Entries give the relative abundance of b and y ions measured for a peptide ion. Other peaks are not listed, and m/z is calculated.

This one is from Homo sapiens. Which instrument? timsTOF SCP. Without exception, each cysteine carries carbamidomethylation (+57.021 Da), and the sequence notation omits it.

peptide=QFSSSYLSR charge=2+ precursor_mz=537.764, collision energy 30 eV
262.151	20	y2
276.134	8	b2
363.166	17	b3
375.235	51	y3
450.198	14	b4
538.298	31	y4
625.330	45	y5
712.362	51	y6
799.394	100	y7
946.463	27	y8

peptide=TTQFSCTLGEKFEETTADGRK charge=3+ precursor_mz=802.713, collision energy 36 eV
331.161	50	b3
360.235	86	y3
475.262	43	y4
478.230	85	b4
565.262	74	b5
641.325	55	y11²⁺
647.347	46	y6
725.292	35	b6
734.357	78	y13²⁺
748.395	39	y7
765.351	83	b13²⁺
790.899	70	y14²⁺
826.340	42	b7
841.423	100	y15²⁺
877.437	42	y8
921.439	59	y16²⁺
939.424	35	b8
964.955	77	y17²⁺
1006.480	99	y9
1038.489	81	y18²⁺
1102.518	85	y19²⁺
1125.488	51	b10
1130.513	46	b20²⁺
1153.548	38	y10

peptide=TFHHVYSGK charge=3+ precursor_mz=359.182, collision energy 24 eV
291.166	83	y3
386.182	84	b3
414.212	84	y7²⁺
454.230	74	y4
487.746	100	y8²⁺
523.241	61	b4
553.298	70	y5
690.357	69	y6

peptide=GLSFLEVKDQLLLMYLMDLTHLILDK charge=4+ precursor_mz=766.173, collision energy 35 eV
375.224	81	y3
405.213	37	b4
615.840	6	b11²⁺
647.340	36	b6
737.902	100	y12²⁺
738.451	49	y6
803.423	65	y13²⁺
839.499	54	y7
952.583	41	y8
989.530	42	b9
1067.609	50	y9
1198.650	31	y10

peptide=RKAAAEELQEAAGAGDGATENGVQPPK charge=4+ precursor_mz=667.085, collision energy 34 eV
341.218	51	y3
370.208	39	y7²⁺
435.246	14	b8²⁺
469.277	32	y4
498.315	33	b5
499.275	48	b9²⁺
563.796	50	b10²⁺
568.345	23	y5
599.315	70	b11²⁺
625.367	30	y6
627.357	27	b6
634.833	57	b12²⁺
663.344	67	b13²⁺
698.863	100	b14²⁺
739.410	12	y7
756.400	29	b7
813.398	42	b17²⁺
848.916	40	b18²⁺
868.452	33	y8
955.466	43	y20²⁺
969.500	35	y9
997.543	27	b9
1049.493	36	b22²⁺
1268.659	20	b12
1269.607	36	y13

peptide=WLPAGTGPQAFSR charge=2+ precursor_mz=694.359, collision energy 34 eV
300.171	100	b2
397.223	19	b3
409.219	37	y3
468.261	33	b4
480.257	38	y4
525.282	24	b5
705.368	17	y6
762.389	41	y7
863.437	34	y8
920.458	14	y9
991.496	27	y10
1088.548	64	y11

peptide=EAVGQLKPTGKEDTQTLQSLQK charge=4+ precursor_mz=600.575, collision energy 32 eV
275.171	43	y2
388.255	45	y3
475.287	59	y4
581.309	62	y10²⁺
603.346	73	y5
716.430	70	y6
727.878	100	b14²⁺
817.478	26	y7
837.439	59	y15²⁺
901.486	33	y16²⁺
924.515	53	b9
1100.103	7	y20²⁺